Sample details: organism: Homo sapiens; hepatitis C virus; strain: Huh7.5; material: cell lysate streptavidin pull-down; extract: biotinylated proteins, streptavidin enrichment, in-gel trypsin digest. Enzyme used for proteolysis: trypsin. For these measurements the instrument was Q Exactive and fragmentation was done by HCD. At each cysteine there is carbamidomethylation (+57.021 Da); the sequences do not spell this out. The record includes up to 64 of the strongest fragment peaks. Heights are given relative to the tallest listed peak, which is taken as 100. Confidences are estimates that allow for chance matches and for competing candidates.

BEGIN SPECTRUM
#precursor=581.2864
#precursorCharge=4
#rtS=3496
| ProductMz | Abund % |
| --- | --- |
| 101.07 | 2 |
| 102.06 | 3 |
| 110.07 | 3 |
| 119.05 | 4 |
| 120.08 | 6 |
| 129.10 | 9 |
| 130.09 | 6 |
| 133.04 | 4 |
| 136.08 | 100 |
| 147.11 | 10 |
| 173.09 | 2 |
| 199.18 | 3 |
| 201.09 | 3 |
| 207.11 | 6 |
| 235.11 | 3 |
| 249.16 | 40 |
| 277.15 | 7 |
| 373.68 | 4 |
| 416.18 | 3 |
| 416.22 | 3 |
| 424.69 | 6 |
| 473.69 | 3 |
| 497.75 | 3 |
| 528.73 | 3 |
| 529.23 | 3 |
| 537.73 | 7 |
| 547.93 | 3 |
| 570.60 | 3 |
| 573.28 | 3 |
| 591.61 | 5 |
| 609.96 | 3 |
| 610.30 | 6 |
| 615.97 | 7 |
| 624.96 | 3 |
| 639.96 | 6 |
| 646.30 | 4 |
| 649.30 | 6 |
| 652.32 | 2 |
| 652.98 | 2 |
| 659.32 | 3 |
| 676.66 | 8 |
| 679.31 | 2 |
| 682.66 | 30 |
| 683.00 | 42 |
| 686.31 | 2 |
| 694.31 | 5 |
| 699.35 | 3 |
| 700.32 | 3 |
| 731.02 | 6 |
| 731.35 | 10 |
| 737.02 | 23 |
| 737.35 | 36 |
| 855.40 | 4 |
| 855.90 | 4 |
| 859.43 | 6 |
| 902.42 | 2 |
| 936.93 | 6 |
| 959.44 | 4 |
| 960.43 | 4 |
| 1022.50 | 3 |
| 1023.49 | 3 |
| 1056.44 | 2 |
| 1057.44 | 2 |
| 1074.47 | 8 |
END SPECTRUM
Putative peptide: LYAEERYPILPEYLQCVK + a calcium ion in place of two protons (+37.947 Da) (site open), about even, 40%; alternatively something unlisted, about even, 60%
Neutral mass: 2321.116 Da
Marked peaks: 136.08 [imm Y], 683.00 [y16+++ isotope], 249.16 [a2], 737.35 [y17+++ isotope], 682.66 [y16+++], 737.02 [y17+++], 147.11 [y1], 129.10 [y1-H2O], 1074.47 [y8], 537.73 [y8++], 615.97 [y14+++], 277.15 [b2], 207.11 [internal YA-CO], 130.09 [y1-NH3], 133.04 [imm C(cam)], 699.35 [y11++], 529.23 [y8-H2O++ isotope], 1022.50 [b8], 201.09 [internal AE], 102.06 [imm E], 1023.49 [y16++], 235.11 [internal YA], 528.73 [y8-H2O++], 173.09 [internal AE-CO], 1057.44 [y8-NH3], 1056.44 [y8-H2O], 101.07 [imm Q]